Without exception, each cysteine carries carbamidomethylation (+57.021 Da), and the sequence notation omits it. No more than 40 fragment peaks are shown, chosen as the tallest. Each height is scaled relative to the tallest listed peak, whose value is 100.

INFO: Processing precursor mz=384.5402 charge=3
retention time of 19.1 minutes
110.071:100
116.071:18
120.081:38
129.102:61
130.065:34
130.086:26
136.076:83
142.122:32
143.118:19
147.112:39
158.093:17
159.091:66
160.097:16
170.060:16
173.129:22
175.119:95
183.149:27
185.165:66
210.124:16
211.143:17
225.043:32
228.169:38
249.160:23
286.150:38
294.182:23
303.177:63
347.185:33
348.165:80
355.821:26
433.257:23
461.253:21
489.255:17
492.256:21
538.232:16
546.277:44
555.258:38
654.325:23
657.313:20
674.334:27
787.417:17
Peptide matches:
* QVHIQGWQR	99%
Monoisotopic mass: 1150.5996 Da
Precursor mass error: -0.7 ppm
Intensity explained: 46%
Cleavages seen: 6 of 8
Residues the ladder does not order: Q1-H3
Marked peaks:
175.119	y1
303.177	y2
489.255	y3
546.277	y4
674.334	y5
787.417	y6
158.093	y1-NH3
286.150	y2-NH3
657.313	y5-NH3
210.124	b2-H2O
347.185	b3-H2O
348.165	b3-NH3
461.253	b4-NH3
110.071	imm H
159.091	imm W

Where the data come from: Digestion enzyme: trypsin. Instrument: Q Exactive, HCD.